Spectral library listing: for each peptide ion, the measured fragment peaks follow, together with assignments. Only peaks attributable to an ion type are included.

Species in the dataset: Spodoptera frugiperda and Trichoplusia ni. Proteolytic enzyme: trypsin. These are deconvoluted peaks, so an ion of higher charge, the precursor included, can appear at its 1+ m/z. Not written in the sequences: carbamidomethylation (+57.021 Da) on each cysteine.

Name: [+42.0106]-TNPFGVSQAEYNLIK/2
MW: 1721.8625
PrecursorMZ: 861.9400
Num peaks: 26
120.081 92 immonium F
129.102 62 y1-H2O
130.086 40 y1-NH3
136.076 66 immonium Y
147.113 86 y1
240.098 69 b2-H2O
258.109 40 b2
260.197 37 y2
302.150 100 internal-PFG
327.167 19 a3
355.161 47 b3
359.172 15 internal-NPF
391.199 18 internal-YNL
401.220 22 internal-PFGV
474.235 25 a4
485.204 15 b4-NH3
487.319 29 y4
502.228 32 b4
559.251 36 b5
650.390 28 y5
779.423 14 y6
850.473 29 y7
1065.555 87 y9
1164.623 16 y10
1221.643 54 y11
1368.705 16 y12
P(correct): 0.99

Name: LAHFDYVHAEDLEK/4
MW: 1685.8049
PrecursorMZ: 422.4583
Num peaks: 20
110.072 100 immonium H
120.081 29 immonium F
129.102 35 y1-H2O
130.086 29 y1-NH3
136.076 33 immonium Y
147.113 37 y1
157.133 5 a2
258.146 13 y2-H2O
276.155 9 y2
316.113 5 internal-AED
322.186 10 b3
389.239 9 y3
426.164 5 internal-FDY
453.173 9 internal-HAED
469.256 13 b4
471.196 5 internal-AHFD
704.344 18 y6
841.404 26 y7
1365.630 6 y11
1502.691 9 y12
P(correct): 0.99

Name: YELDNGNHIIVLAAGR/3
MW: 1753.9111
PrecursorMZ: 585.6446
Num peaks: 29
110.072 16 immonium H
136.076 100 immonium Y
158.092 4 y1-NH3
175.119 14 y1
201.123 3 internal-LD-CO
213.160 2 internal-IV
215.116 2 y2-NH3
215.139 37 internal-EL-CO
223.155 3 internal-HI-CO
229.117 3 internal-LD
232.140 3 y2
243.134 24 internal-EL
251.150 3 internal-HI
265.118 46 a2
286.151 3 y3-NH3
293.113 20 b2
303.177 5 y3
374.214 11 y4
423.174 2 internal-NGNH
487.301 13 y5
699.451 40 y7
812.535 19 y8
949.594 11 y9
1063.637 2 y10
1217.675 3 y12-NH3
1234.701 6 y12
1332.705 3 y13-NH3
1349.730 4 y13
1462.812 6 y14
P(correct): 0.99

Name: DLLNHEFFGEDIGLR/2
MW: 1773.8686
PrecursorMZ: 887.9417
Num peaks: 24
110.072 69 immonium H
120.081 58 immonium F
158.093 11 y1-NH3
175.119 72 y1
201.124 61 a2
228.134 10 internal-LN
229.118 56 b2
252.111 25 internal-NH
267.109 19 internal-HE
288.203 11 y2
342.204 11 b3
345.225 13 y3
458.311 85 y4
565.312 17 a5
573.337 10 y5
593.304 16 b5
759.400 39 y7
906.467 53 y8
1053.536 100 y9
1164.567 14 y10-H2O
1182.578 70 y10
1319.636 59 y11
1416.655 13 y12-NH3
1433.687 20 y12
P(correct): 0.99

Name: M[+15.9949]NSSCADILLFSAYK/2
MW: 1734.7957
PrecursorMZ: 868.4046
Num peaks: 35
120.081 27 immonium F
129.102 36 y1-H2O
130.086 17 y1-NH3
133.043 12 immonium C(cam)
136.075 33 immonium Y
147.113 33 y1
198.087 27 b2-CH4SO
201.123 11 internal-DI-CO
202.082 6 internal-NS
227.175 8 internal-IL
229.117 7 internal-DI
245.059 31 b2-NH3
262.085 100 b2
285.119 13 b3-CH4SO
310.176 41 y2
331.106 8 b3-H2O
332.091 9 b3-NH3
342.202 11 internal-DIL
347.102 14 internal-CAD
349.117 25 b3
381.213 20 y3
413.239 7 internal-ADIL
418.138 8 b4-H2O
434.132 7 internal-SCAD
460.188 5 internal-CADI
468.246 52 y4
615.313 52 y5
728.397 30 y6
841.482 34 y7
954.568 17 y8
1069.591 24 y9
1140.621 29 y10
1300.659 19 y11
1387.689 20 y12
1474.725 14 y13
P(correct): 0.99